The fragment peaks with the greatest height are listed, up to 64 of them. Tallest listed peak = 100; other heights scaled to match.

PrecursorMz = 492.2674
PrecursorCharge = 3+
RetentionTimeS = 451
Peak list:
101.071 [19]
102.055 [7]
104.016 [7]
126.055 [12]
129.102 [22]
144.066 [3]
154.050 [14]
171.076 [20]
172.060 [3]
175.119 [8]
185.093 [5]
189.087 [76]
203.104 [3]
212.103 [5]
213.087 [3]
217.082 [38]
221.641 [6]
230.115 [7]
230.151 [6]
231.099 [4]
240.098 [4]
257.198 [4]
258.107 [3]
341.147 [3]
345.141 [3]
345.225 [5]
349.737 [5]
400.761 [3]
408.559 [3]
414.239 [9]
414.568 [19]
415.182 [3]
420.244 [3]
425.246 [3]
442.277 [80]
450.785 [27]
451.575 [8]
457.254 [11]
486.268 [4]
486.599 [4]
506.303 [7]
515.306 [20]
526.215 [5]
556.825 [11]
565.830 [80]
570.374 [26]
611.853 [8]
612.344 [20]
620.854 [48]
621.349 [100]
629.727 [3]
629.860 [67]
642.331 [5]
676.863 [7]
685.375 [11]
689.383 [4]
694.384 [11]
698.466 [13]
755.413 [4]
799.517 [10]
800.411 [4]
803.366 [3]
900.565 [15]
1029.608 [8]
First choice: SEQTETTKKPGLR
Confidence in the match: 99%
Molecular formula: C61H107N19O23; Share of listed intensity explained: 79%; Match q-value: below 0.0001; Protein: Small ribosomal subunit protein uS17 (rpsQ, B2UMT0); Residues: 2-14; Residues the ladder does not order: G11-L12
Fragment assignments:
621.349  y(11)-NH3²⁺
565.830  y(10)²⁺
442.277  y(4)
189.087  a(2)
629.860  y(11)²⁺
620.854  y(11)-H2O²⁺
217.082  b(2)
450.785  y(8)²⁺
570.374  y(5)
515.306  y(9)²⁺
101.071  immonium Q
900.565  y(8)
698.466  y(6)
685.375  y(12)-H2O²⁺
556.825  y(10)-H2O²⁺
694.384  y(12)²⁺
799.517  y(7)
1029.608  y(9)
175.119  y(1)
230.115  QT internal
506.303  y(9)-H2O²⁺
102.055  immonium E
221.641  y(4)²⁺
230.151  TK internal
185.093  TT-H2O internal
642.331  b(12)-NH3²⁺
212.103  QT-H2O internal
349.737  y(6)²⁺
345.225  y(3)
231.099  TE internal
257.198  KK internal
486.599  parent-H2O³⁺ 13C
486.268  parent-H2O³⁺
240.098  EQ-H2O internal
345.141  b(3)
420.244  y(11)³⁺
213.087  TE-H2O internal
203.104  TT internal
258.107  EQ internal

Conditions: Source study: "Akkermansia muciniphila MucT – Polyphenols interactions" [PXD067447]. The sample analysed here came from Akkermansia muciniphila ATCC BAA-835. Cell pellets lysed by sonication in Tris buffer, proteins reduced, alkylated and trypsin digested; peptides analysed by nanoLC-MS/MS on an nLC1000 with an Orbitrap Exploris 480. Sample details: strain: MucT (ATCC BAA-835); material: cells; medium: basal medium; treatment: vehicle control; time: 21 h. Peptides were produced with trypsin as the protease. MS/MS on Orbitrap Exploris 480, fragmentation by HCD.